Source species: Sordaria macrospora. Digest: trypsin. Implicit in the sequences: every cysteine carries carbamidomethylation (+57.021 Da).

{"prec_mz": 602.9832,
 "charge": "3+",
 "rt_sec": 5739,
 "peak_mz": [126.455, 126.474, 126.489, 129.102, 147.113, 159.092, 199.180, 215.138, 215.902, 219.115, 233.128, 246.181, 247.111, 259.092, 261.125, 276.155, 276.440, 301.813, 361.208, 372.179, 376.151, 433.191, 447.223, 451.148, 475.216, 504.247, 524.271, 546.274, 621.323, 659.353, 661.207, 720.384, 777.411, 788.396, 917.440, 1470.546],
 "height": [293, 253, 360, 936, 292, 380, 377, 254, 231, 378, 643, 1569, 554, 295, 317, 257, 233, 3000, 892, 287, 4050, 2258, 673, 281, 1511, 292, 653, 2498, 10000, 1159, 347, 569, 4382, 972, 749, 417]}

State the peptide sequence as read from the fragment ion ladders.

Precursor record: m/z 602.9832 | charge 3+ | neutral mass 1805.928 Da.

y series, read from the C-terminus, starting from water plus a proton (19.018):
y1 147.113: +128.095 = K
y2 246.181: +99.068 = V
y3 361.208: +115.027 = D
y4 524.271: +163.063 = Y
y5 621.323: +97.052 = P
y6 720.384: +99.061 = V
y7 777.411: +57.027 = G
Final y -> MH+: 1029.52 = a gap, not read here

From the N-terminus, the b series, with one proton (1.007) as its origin:
b2 247.111: +246.104 = perhaps M(+15.99) + V (order unknown)
b3 433.191: +186.080 = W
b4 546.274: +113.083 = L/I
b5 659.353: +113.079 = L/I
b6 788.396: +129.043 = E
b7 917.440: +129.044 = E

b 917.440 plus y 777.411 differs from the neutral mass plus two protons by 113.09 = L/I

So far the sequence reads [246.104 Da]WLLEELGVPYDVK, with masses in place of the unread parts. Leu and Ile weigh the same, so both are written L.

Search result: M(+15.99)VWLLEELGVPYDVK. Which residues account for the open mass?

M(+15.99)V accounts for the 246.104 gap (calc. 246.104).
The peptide's calculated mass is 1805.927 Da.

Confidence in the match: almost certain
Peak assignments:
mz,ion
147.113,y1 +K
246.181,y2 +V
361.208,y3 +D
524.271,y4 +Y
621.323,y5 +P
720.384,y6 +V
777.411,y7 +G
247.111,b2 +M(+15.99)V
433.191,b3 +W
546.274,b4 +L
659.353,b5 +L
788.396,b6 +E
917.440,b7 +E
129.102,y1-H2O
219.115,a2
233.128,internal PY-CO
259.092,internal EE
261.125,internal PY
372.179,internal LEE
376.151,internal PYD
475.216,internal VPYD
159.092,imm(W)